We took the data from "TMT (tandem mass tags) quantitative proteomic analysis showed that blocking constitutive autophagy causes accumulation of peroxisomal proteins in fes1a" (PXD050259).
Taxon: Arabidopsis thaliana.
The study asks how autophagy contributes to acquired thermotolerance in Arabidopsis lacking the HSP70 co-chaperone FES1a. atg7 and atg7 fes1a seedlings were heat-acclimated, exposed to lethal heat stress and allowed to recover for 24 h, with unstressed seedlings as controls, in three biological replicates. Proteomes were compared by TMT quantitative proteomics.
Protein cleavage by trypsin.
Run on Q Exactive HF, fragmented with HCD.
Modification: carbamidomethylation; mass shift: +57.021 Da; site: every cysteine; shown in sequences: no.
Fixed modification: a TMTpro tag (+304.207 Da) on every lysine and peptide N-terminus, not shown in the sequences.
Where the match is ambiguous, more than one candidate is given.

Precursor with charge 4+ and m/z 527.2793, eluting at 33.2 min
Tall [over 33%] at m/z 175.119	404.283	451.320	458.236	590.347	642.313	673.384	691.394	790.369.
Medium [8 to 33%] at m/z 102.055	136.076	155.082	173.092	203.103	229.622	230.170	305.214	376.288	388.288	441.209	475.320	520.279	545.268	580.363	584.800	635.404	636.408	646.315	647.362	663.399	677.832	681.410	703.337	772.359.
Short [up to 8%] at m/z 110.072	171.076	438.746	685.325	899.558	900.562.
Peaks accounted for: 451.32: y1 +K; 580.36: y2 +E; 681.41: y3 +T; 438.75: b5²⁺; 520.28: b6²⁺ +Y; 584.80: b7²⁺ +E; 642.31: b8²⁺ +D; 677.83: b9²⁺ +A; 663.40: y3-H2O; 102.06: Imm-E; 136.08: Imm-Y; 305.21: intact tag
Putative peptide: RQEASYEDAATEK (0.99)
PTMs: only the fixed ones
Calculated mass: 2105.0886 Da
Matched intensity: 32%
From protein: Transcription initiation factor TFIID subunit 15b (TAF15B, Q94KD0)
Residues: 253-265
Likely co-fragmented peptide: VADTVSGTSPADR, 3+, precursor 527.28. Ions: 175.12: y1; 458.24: y4; 475.32: b2; 545.27: y5; 590.35: b3; 646.32: y6; 691.39: b4; 703.34: y7; 790.37: y8